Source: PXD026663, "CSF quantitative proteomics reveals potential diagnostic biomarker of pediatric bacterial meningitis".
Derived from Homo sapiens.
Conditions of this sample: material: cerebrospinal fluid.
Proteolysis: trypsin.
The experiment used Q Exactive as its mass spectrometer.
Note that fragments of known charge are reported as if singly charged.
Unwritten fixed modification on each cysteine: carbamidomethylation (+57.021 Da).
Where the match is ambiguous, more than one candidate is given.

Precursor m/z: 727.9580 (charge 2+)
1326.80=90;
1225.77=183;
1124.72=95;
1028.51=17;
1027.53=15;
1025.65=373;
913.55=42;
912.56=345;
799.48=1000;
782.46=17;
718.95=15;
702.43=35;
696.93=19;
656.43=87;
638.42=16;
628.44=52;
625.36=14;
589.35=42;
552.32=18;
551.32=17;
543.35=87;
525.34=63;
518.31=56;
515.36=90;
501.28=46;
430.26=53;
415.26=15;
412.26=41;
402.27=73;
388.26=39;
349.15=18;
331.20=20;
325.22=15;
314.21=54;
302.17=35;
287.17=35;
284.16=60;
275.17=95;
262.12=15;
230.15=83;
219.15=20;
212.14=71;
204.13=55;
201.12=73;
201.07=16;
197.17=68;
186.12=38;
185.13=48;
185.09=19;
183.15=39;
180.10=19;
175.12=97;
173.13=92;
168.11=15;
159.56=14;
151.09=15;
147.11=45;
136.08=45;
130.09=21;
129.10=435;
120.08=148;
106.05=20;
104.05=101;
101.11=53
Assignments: {"y1": 175.12, "y4": 518.31, "y5": 589.35, "y6": 702.43, "y7": 799.48, "y8": 912.56, "y9": 1025.65, "y10": 1124.72, "y11": 1225.77, "y12": 1326.80, "b2": 230.15, "b3": 331.20, "b4": 430.26, "b5": 543.35, "b6": 656.43, "y4-NH3": 501.28, "y7-NH3": 782.46, "b2-H2O": 212.14, "b4-H2O": 412.26, "b5-H2O": 525.34, "b6-H2O": 638.42, "a1": 101.11, "a4": 402.27, "a5": 515.36, "a6": 628.44, "precursor-H2O 2+": 718.95, "TV-CO internal": 173.13, "LA internal": 185.13, "TV internal": 201.12, "TTV-H2O internal": 284.16, "TTV internal": 302.17, "TVI internal": 314.21, "TTVI internal": 415.26, "F immonium": 120.08}
Ranked matches:
- KTTVILPLAPFVR	confident
Calculated mass: 1453.9021 Da
Error: -0.4 ppm
Matched intensity: 73%
Backbone bonds with an ion: 10 of 12
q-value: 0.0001
Protein: Neural cell adhesion molecule L1-like protein (CHL1, O00533)
Location: 669-681
Neutral mass: 1453.901 Da
Order taken from the database: P10-V12